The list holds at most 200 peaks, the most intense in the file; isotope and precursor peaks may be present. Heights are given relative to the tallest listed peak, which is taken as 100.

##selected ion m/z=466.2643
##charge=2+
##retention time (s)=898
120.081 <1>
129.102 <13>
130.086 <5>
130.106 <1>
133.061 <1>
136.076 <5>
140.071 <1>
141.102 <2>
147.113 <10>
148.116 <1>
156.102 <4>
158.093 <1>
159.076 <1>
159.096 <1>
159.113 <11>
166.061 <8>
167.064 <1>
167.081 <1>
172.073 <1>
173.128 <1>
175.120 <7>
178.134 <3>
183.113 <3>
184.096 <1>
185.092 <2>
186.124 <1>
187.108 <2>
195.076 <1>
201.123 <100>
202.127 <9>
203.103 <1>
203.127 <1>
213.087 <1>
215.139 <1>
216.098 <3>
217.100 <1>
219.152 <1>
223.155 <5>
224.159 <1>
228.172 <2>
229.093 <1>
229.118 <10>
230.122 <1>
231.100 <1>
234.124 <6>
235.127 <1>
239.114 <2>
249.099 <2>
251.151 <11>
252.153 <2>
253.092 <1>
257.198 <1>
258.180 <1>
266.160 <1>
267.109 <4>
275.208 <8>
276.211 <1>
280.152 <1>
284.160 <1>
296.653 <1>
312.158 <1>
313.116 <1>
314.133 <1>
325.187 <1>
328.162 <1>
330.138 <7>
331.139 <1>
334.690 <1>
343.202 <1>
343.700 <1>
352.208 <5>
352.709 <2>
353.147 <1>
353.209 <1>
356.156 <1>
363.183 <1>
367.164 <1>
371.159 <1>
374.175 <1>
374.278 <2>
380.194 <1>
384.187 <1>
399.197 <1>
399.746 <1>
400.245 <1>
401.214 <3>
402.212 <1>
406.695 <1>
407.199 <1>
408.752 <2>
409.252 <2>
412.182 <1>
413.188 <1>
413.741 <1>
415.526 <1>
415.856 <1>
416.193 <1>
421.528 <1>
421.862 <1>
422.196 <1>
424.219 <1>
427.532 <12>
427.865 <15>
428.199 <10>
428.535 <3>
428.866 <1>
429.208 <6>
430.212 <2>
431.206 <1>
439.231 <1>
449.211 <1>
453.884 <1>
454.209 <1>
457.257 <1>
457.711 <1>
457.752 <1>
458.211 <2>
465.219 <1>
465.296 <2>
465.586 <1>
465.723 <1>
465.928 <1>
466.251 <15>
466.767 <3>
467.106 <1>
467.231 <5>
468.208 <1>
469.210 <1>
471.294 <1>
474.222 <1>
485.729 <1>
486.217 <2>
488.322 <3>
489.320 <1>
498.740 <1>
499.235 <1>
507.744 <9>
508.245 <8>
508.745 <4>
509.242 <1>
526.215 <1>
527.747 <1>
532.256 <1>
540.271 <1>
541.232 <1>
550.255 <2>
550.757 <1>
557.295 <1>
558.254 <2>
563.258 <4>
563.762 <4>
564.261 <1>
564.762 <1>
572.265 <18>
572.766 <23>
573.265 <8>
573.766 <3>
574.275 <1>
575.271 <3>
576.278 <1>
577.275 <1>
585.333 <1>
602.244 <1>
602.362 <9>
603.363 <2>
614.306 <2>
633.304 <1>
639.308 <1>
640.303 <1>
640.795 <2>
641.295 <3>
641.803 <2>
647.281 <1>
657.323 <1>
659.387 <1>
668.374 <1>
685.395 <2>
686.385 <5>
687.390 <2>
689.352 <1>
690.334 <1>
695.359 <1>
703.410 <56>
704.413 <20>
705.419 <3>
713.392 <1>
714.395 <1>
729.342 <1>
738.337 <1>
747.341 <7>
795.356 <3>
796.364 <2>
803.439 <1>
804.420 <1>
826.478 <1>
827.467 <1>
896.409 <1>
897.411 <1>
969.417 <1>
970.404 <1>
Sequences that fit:
1. DITNNVKK - 99%
Modified residues: none; Chemical formula: C39H70N12O14; Precursor mass error: +0.6 ppm; Matched intensity: 47%; Taxon: Dicentrarchus labrax
Marked peaks: 147.113 -> y(1), 275.208 -> y(2), 374.278 -> y(3), 488.322 -> y(4), 602.362 -> y(5), 703.410 -> y(6), 352.208 -> y(6)^2, 408.752 -> y(7)^2, 229.118 -> b(2), 558.254 -> b(5), 657.323 -> b(6), 129.102 -> y(1)-18, 130.086 -> y(1)-17, 257.198 -> y(2)-18, 258.180 -> y(2)-17, 471.294 -> y(4)-17, 585.333 -> y(5)-17, 685.395 -> y(6)-18, 686.385 -> y(6)-17, 343.202 -> y(6)-18^2, 343.700 -> y(6)-17^2, 399.746 -> y(7)-18^2, 312.158 -> b(3)-18, 639.308 -> b(6)-18, 201.123 -> a(2), 457.257 -> p-18^2, 457.752 -> p-17^2, 215.139 -> internal-IT, 216.098 -> internal-TN, 228.172 -> internal-VK, 229.093 -> internal-NN, 328.162 -> internal-NNV, 429.208 -> internal-TNNV, 130.106 -> y(1)-18 13C, 148.116 -> y(1) 13C, 202.127 -> a(2) 13C, 217.100 -> internal-TN 13C, 230.122 -> b(2) 13C, 276.211 -> y(2) 13C, 352.709 -> y(6)^2 13C, 353.209 -> y(6)^2 13C2, 400.245 -> y(7)-18^2 13C, 409.252 -> y(7)^2 13C, 430.212 -> internal-TNNV 13C, 603.363 -> y(5) 13C, 687.390 -> y(6)-17 13C, 704.413 -> y(6) 13C, 705.419 -> y(6) 13C2

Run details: Sample origin: Dicentrarchus labrax. Sample details: material: blood serum. Enzyme used for proteolysis: trypsin. Acquisition instrument: Orbitrap Exploris 480.